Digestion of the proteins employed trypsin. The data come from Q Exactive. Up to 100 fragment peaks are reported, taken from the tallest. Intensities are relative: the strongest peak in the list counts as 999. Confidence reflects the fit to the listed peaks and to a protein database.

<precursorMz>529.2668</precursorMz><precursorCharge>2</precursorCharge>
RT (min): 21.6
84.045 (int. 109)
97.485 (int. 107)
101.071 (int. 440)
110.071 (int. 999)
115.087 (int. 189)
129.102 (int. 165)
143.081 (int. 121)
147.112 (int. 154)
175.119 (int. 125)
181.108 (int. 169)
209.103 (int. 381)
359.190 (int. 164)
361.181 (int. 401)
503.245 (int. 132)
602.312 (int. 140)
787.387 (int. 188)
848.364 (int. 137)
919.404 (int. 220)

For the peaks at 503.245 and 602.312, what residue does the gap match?
Between the peaks lies a gap of 99.067, matching valine (V), for which the residue mass is 99.068.

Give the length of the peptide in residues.
Length: 11 residues.

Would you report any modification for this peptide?
No modification to report.

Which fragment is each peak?
imm Q-NH3 84.045, imm Q 101.071, a2 115.087, y1-H2O 129.102, b2 143.081, y1 147.112, y3 359.190, y5 503.245, y6 602.312, y8 787.387

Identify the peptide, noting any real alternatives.
AAQGQVGSPDK
Assignment confidence: high

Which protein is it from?
SRC kinase signaling inhibitor 1 (SRCIN1, F7AKD9, Macaca mulatta), residues 1461 to 1471; number of other genes with the same peptide: 1.

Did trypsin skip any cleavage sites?
There are none.